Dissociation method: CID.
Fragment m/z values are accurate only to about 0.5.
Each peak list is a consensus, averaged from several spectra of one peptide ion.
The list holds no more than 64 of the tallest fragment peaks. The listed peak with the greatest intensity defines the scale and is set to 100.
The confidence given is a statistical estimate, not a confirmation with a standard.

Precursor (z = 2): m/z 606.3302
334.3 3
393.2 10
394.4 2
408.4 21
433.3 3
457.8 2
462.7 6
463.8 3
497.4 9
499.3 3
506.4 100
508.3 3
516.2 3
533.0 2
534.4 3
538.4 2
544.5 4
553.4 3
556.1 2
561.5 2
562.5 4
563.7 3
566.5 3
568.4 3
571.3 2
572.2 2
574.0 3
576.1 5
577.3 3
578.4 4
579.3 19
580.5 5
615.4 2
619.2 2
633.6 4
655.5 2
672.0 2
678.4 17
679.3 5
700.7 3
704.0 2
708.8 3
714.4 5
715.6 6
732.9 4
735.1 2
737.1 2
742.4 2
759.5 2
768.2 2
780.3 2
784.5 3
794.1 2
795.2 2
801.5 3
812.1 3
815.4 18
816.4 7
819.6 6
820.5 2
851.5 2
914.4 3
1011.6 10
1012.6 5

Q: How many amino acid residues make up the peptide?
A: Peptide length = 11 residues.

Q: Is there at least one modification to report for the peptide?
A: No, there is none to report.

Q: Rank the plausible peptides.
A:
  SLPVHVADAFR	confident

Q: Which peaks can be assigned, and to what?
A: 393.2: y3, 508.3: y4, 579.3: y5, 678.4: y6, 815.4: y7, 408.4: y7²⁺, 1011.6: y9, 506.4: y9²⁺, 534.4: b5, 819.6: b8, 497.4: y9-H2O²⁺, 615.4: b6-H2O, 801.5: b8-H2O, 394.4: y3 isotope, 679.3: y6 isotope, 816.4: y7 isotope, 820.5: b8 isotope, 1012.6: y9 isotope

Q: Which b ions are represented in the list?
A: b5 and b8.